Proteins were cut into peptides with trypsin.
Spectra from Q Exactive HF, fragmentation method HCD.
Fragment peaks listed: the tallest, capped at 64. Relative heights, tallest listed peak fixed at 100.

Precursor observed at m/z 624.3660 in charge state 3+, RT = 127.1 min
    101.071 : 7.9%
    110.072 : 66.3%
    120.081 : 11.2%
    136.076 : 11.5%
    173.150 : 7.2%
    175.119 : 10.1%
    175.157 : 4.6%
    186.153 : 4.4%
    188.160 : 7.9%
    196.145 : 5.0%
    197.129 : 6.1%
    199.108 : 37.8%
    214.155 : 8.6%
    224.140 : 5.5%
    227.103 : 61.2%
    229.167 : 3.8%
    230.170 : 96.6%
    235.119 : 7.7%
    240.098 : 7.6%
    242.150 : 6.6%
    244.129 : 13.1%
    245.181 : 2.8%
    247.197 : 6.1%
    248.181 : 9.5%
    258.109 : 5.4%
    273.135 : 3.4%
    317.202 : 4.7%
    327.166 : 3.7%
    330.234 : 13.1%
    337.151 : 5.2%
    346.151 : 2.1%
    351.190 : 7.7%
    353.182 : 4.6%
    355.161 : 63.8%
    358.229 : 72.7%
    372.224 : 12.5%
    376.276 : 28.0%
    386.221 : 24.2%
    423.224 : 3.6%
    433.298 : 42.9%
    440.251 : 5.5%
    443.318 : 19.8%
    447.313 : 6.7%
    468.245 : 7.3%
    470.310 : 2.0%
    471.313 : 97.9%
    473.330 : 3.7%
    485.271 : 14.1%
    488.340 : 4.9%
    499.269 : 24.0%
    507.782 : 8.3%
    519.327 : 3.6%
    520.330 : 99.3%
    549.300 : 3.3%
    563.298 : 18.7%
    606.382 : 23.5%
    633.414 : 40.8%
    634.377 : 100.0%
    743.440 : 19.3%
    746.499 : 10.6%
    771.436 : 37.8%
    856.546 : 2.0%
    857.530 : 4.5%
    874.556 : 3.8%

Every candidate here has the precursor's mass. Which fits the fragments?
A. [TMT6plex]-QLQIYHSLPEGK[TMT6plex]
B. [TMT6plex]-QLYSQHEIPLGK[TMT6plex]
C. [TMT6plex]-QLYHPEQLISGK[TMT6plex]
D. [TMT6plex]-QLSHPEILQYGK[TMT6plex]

C.

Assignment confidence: high, 99%
Explained peaks:
| m/z | ion |
|---|---|
| 376.276 | y1 |
| 433.298 | y2 |
| 520.330 | y3 |
| 633.414 | y4 |
| 746.499 | y5 |
| 874.556 | y6 |
| 358.229 | b1 |
| 471.313 | b2 |
| 634.377 | b3 |
| 771.436 | b4 |
| 386.221 | b4++ |
| 499.269 | b6++ |
| 563.298 | b7++ |
| 856.546 | y6-H2O |
| 857.530 | y6-NH3 |
| 330.234 | a1 |
| 443.318 | a2 |
| 606.382 | a3 |
| 743.440 | a4 |
| 199.108 | internal-PE-CO |
| 214.155 | internal-QL-CO |
| 227.103 | internal-PE |
| 235.119 | internal-HP |
| 240.098 | internal-EQ-H2O |
| 242.150 | internal-QL |
| 258.109 | internal-EQ |
| 337.151 | internal-PEQ-H2O |
| 355.161 | internal-PEQ |
| 468.245 | internal-PEQL |
| 101.071 | imm. Q |
| 110.072 | imm. H |
| 136.076 | imm. Y |
| 230.170 | intact tag |